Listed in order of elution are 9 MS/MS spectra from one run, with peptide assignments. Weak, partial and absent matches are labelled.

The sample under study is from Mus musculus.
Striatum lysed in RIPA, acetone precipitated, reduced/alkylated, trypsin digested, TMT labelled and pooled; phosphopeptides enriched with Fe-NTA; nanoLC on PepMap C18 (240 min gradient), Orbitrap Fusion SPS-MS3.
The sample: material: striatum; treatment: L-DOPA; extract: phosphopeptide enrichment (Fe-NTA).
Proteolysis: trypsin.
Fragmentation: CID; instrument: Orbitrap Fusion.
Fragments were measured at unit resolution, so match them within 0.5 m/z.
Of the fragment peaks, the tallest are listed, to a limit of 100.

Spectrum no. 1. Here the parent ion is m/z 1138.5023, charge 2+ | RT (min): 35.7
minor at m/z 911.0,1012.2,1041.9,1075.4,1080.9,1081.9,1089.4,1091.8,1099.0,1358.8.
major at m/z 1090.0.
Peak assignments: nothing assigned
Candidate peptides:
#1 (+229.16)-EK(+229.16)AEEEGGSEEEGS(+79.97)DR (prob. 30%)
#2 (+229.16)-EK(+229.16)AEEEGGS(+79.97)EEEGSDR (prob. 30%)
These differ only in where the modification sits.

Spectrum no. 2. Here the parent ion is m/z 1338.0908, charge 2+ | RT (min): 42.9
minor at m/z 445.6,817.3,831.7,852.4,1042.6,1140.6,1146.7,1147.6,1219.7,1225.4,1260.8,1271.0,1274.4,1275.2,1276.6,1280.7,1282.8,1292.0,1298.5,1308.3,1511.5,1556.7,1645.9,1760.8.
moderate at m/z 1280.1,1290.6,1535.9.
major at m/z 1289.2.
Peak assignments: 1140.6: y7, 1276.6: b10, 1535.9: b13, 1042.6: y7-H3PO4, 1760.8: b15-H3PO4, 1289.2: precursor-H3PO4++
Candidate peptides:
#1 (+229.16)-AEEEGGSEEEGSDRS(+79.97)PQESK(+229.16) (prob. 80%)
#2 (+229.16)-AEEEGGSEEEGSDRSPQES(+79.97)K(+229.16) (prob. 5%)
These differ only in where the modification sits.

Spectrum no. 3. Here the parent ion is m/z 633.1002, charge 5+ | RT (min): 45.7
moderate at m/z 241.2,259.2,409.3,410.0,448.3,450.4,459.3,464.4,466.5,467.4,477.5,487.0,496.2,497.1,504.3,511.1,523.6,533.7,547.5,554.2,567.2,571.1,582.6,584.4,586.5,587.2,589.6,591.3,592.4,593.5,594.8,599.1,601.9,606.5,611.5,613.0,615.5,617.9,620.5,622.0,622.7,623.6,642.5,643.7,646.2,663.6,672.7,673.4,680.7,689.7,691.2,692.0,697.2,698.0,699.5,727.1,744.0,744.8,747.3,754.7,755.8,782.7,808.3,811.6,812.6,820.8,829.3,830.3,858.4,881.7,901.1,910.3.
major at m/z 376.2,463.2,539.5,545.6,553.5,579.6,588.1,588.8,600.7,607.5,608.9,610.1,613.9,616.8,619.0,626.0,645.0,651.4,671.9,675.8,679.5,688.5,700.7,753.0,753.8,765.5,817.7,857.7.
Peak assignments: 376.2: y1, 463.2: y2, 592.4: y3, 671.9: y9++, 829.3: y12++, 588.1: b6++, 645.0: b8++, 753.0: b10++, 651.4: y10-H3PO4++, 699.5: b2-NH3, 688.5: a2 or b9++, 817.7: b11++ or y5, 613.9: precursor-H3PO4^5, 464.4: y2 M+1, 593.5: y3 M+1
Candidate peptides:
#1 (+229.16)-EK(+229.16)AEEEGGSEEEGSDRS(+79.97)PQESK(+229.16) (prob. 95%)

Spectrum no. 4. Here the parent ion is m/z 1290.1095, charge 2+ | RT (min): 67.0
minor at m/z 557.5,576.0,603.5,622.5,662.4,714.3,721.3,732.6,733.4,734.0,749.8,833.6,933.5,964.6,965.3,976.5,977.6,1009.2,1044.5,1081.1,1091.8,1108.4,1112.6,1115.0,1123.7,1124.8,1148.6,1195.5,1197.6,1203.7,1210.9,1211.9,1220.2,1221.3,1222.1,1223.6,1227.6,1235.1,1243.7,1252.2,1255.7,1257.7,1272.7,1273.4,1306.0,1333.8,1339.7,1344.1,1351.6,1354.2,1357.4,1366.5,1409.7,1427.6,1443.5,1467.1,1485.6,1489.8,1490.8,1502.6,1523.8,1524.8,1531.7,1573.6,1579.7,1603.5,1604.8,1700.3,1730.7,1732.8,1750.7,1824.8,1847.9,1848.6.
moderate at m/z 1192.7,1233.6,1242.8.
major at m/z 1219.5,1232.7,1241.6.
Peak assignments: 976.5: y6, 1148.6: b9-H3PO4, 1241.6: precursor-H3PO4++, 977.6: y6 M+1
Candidate peptides:
#1 (+229.16)-ESSES(+79.97)TNTTIEDEDTK(+229.16)VR (prob. 35%)
#2 (+229.16)-ESSESTNTT(+79.97)IEDEDTK(+229.16)VR (prob. 20%)
#3 (+229.16)-ESSESTNT(+79.97)TIEDEDTK(+229.16)VR (prob. 20%)
#4 (+229.16)-ESSEST(+79.97)NTTIEDEDTK(+229.16)VR (prob. 10%)
These differ only in where the modification sits.

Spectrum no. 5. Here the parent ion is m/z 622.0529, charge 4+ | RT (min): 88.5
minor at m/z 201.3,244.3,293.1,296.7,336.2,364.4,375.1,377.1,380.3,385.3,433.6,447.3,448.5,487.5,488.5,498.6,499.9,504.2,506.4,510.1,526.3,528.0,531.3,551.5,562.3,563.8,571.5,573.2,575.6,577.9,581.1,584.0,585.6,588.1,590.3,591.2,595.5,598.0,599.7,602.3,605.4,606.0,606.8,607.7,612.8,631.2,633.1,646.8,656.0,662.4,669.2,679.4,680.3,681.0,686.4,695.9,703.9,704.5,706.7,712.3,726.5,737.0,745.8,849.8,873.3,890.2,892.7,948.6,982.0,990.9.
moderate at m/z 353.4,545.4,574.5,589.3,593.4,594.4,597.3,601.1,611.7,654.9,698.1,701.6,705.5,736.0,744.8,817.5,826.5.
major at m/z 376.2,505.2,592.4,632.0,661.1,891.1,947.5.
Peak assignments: 376.2: y1, 505.2: y2, 592.4: y3, 296.7: y3++, 705.5: y4, 353.4: y4++, 591.2: b8++, 701.6: b10++, 744.8: b11++, 826.5: b12++, 891.1: b13++, 947.5: b14++, 736.0: b11-H2O++, 817.5: b12-H2O++ or y5-NH3, 377.1: y1 M+1, 506.4: y2 M+1, 593.4: y3 M+1, 706.7: y4 M+1
Candidate peptides:
#1 (+229.16)-TTRT(+79.97)PEEGGYSYEISEK(+229.16) (prob. 70%)
#2 (+229.16)-T(+79.97)TRTPEEGGYSYEISEK(+229.16) (prob. 10%)
#3 (+229.16)-TT(+79.97)RTPEEGGYSYEISEK(+229.16) (prob. 10%)
#4 (+229.16)-TTRTPEEGGYS(+79.97)YEISEK(+229.16) (prob. 5%)
These differ only in where the modification sits.

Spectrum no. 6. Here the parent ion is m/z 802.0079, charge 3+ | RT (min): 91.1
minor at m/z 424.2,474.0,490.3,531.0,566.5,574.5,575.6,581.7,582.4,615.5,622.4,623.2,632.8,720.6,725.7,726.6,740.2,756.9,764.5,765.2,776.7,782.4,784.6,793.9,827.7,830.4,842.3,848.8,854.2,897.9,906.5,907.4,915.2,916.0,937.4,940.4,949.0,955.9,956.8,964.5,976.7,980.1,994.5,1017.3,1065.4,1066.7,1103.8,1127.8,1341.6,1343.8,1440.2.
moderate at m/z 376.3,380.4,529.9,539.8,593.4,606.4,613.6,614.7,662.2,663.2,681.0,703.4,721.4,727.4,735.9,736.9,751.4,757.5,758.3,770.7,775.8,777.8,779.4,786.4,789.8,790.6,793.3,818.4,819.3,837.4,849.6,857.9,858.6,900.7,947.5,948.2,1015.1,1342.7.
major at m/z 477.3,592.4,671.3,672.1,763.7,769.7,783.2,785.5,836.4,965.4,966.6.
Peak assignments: 376.3: y1, 477.3: y2, 592.4: y3, 721.4: y4, 836.4: y5, 965.4: y6, 980.1: y14++, 662.2: b4, 842.3: b12++, 1015.1: b15++, 818.4: y5-H2O, 947.5: y6-H2O, 779.4: y11-H2O++, 614.7: b9-H3PO4++, 1341.6: b10-H3PO4, 671.3: b10-H3PO4++, 735.9: b11-H3PO4++, 793.3: b12-H3PO4++, 857.9: b13-H3PO4++, 769.7: precursor-H3PO4+++, 593.4: y3 M+1, 837.4: y5 M+1
Candidate peptides:
#1 (+229.16)-ESSES(+79.97)TNT(+79.97)TIEDEDTK(+229.16) (prob. 20%)
#2 (+229.16)-ESSESTNT(+79.97)T(+79.97)IEDEDTK(+229.16) (prob. 20%)
#3 (+229.16)-ESSEST(+79.97)NT(+79.97)TIEDEDTK(+229.16) (prob. 10%)
#4 (+229.16)-ESSES(+79.97)TNTT(+79.97)IEDEDTK(+229.16) (prob. 10%)
These differ only in where the modification sits.

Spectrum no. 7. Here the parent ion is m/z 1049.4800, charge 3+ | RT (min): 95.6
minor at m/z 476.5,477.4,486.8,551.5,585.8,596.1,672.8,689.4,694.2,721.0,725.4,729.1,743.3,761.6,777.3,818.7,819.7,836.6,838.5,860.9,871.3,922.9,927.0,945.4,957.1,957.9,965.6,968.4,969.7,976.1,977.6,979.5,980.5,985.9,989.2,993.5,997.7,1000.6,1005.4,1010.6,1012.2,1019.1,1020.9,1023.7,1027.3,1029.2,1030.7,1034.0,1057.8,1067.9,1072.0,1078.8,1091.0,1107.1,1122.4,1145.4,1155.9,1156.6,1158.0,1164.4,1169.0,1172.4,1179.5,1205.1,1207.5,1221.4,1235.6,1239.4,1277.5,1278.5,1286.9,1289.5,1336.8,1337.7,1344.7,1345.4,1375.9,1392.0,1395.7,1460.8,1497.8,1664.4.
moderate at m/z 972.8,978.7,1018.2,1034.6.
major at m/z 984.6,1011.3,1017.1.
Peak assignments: 836.6: y5, 965.6: y6, 1023.7: y15++, 1344.7: y19++, 972.8: b5, 984.6: b13++, 1286.9: b19-H3PO4++, 1017.1: precursor-H3PO4+++
Candidate peptides:
#1 (+229.16)-NDGVK(+229.16)ES(+79.97)SES(+79.97)TNTTIEDEDTK(+229.16) (prob. 35%)
#2 (+229.16)-NDGVK(+229.16)ES(+79.97)S(+79.97)ESTNTTIEDEDTK(+229.16) (prob. 25%)
#3 (+229.16)-NDGVK(+229.16)ESS(+79.97)ES(+79.97)TNTTIEDEDTK(+229.16) (prob. 15%)
#4 (+229.16)-NDGVK(+229.16)ES(+79.97)SEST(+79.97)NTTIEDEDTK(+229.16) (prob. 10%)
These differ only in where the modification sits.

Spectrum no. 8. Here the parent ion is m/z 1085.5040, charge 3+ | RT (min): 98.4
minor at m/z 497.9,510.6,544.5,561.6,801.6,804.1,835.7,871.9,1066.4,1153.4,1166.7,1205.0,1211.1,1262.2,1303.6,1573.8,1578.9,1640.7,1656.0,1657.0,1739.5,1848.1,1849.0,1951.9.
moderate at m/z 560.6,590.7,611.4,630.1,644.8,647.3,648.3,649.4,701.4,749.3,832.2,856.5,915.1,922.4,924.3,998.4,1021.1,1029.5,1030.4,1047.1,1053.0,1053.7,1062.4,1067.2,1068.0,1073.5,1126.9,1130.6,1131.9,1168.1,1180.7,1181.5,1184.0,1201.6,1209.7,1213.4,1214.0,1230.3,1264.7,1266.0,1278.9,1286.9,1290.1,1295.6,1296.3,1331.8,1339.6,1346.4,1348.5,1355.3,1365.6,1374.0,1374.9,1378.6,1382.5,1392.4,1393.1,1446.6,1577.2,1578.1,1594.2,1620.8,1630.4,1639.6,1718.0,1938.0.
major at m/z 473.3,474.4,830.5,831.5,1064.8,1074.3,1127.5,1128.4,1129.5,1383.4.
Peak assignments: 560.6: y3, 647.3: y4, 1073.5: y8, 1064.8: y20++, 701.4: b5, 830.5: b6, 998.4: b8, 1127.5: b9, 1214.0: b24++, 1062.4: y9-H3PO4, 473.3: y2 or a3, 831.5: b6 M+1, 1128.4: b9 M+1
Candidate peptides:
#1 (+229.16)-EAAEAEPAEPSSPAAEAEGASASST(+79.97)SSPK(+229.16) (prob. 15%)
#2 (+229.16)-EAAEAEPAEPSSPAAEAEGASAS(+79.97)STSSPK(+229.16) (prob. 15%)
#3 (+229.16)-EAAEAEPAEPSSPAAEAEGASASSTSS(+79.97)PK(+229.16) (prob. 15%)
#4 (+229.16)-EAAEAEPAEPSSPAAEAEGASASSTS(+79.97)SPK(+229.16) (prob. 10%)
These differ only in where the modification sits.

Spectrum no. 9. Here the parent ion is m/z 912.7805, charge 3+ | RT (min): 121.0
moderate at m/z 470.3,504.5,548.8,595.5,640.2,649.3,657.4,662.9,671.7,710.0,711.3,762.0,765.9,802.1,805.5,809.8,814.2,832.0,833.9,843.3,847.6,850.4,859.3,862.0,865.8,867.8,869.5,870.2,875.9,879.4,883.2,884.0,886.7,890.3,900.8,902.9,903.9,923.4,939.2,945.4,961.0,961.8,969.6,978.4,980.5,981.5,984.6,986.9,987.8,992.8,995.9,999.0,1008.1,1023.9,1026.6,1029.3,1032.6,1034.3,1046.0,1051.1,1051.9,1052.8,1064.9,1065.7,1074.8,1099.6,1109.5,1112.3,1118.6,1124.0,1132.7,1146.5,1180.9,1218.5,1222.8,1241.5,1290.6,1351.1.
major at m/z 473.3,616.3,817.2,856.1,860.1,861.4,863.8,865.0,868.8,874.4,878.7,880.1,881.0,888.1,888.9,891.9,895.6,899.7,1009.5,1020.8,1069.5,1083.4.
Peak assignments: 473.3: y2, 662.9: y10++, 923.4: y15++, 978.4: b6
Candidate peptides:
#1 (+229.16)-DLHES(+79.97)SFSLSGSQIDDHVPK(+229.16) (prob. 60%)
#2 (+229.16)-DLHESS(+79.97)FSLSGSQIDDHVPK(+229.16) (prob. 25%)
These differ only in where the modification sits.